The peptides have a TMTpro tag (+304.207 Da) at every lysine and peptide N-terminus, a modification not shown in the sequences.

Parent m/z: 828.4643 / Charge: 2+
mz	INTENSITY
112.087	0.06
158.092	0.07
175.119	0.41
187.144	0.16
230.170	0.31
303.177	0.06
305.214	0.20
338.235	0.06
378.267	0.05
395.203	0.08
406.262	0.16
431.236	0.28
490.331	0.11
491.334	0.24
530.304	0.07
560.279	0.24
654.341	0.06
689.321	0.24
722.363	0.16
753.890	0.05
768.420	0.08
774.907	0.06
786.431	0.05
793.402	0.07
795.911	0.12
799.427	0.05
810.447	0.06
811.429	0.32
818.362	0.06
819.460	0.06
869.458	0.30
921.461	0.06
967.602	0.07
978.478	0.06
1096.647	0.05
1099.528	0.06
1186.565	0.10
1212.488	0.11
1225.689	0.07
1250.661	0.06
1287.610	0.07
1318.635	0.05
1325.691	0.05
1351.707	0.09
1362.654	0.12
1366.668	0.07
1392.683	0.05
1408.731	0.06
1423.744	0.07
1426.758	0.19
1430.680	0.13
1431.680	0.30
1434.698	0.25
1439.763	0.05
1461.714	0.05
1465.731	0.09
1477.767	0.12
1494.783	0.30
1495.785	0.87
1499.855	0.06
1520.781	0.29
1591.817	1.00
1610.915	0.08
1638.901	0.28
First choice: TKEEEQQR
Chance of being right: 0.99
Runners-up: none in contention
Modified residues: only the fixed ones; Calculated mass: 1654.9135 Da; Precursor mass error: +0.3 ppm; Cleavages seen: 7 of 7; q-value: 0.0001; Neutral mass: 1654.914 Da; Order not shown by the fragments: none
Interpreted peaks:
| m/z | ion |
|---|---|
| 112.087 | R-NH3 immonium |
| 158.092 | y1-NH3 |
| 175.119 | y1 |
| 303.177 | y2 |
| 305.214 | tag ion |
| 378.267 | a1 |
| 406.262 | b1 |
| 431.236 | y3 |
| 560.279 | y4 |
| 689.321 | y5 |
| 818.362 | y6 |
| 819.460 | p-H2O^2 |
| 967.602 | b3 |
| 1096.647 | b4 |
| 1225.689 | b5 |
| 1250.661 | y7 |

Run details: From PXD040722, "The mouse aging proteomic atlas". The origin of the sample is Mus musculus. Recorded for this sample: strain: C57BL/6J; genotype: wild type; mixed in run: ages 6, 15, 24 and 30 months. The sample was digested using trypsin. Mass spectrometer: Orbitrap Fusion Lumos.